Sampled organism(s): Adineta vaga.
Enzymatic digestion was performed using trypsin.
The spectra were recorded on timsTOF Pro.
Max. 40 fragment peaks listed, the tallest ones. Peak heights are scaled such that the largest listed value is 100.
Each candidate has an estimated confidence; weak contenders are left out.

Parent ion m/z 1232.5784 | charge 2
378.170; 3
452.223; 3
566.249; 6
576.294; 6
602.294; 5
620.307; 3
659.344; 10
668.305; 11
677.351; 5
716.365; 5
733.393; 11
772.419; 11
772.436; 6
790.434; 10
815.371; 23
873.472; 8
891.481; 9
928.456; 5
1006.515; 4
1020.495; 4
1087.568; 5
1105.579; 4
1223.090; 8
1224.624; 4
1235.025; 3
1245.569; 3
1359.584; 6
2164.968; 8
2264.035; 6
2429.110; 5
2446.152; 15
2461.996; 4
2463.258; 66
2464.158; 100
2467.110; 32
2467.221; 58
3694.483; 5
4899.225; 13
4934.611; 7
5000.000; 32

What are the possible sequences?
SIVFETLTDVDNDSLFTDGYGR [secure, 99%]

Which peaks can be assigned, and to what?
- 2464.16: prec
- 815.37: y7
- 772.42: b7-H2O
- 668.31: y6
- 659.34: b6-H2O
- 790.43: b7
- 891.48: b8
- 873.47: b8-H2O
- 2164.97: y19
- 1359.58: y12
- 2264.04: y20
- 1087.57: b10-H2O
- 677.35: b6
- 928.46: y8
- 1105.58: b10
- 1006.52: b9
- 452.22: y4

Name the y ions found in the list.
y4, y6, y7, y8, y12, y19 and y20.

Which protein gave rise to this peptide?
Ubiquitin carboxyl-terminal hydrolase (XAT740_LOCUS8815, A0A814ARQ9, Adineta ricciae), residues 315 to 336 (not unique: other genes encoding it, 6).

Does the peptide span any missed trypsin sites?
No site was missed.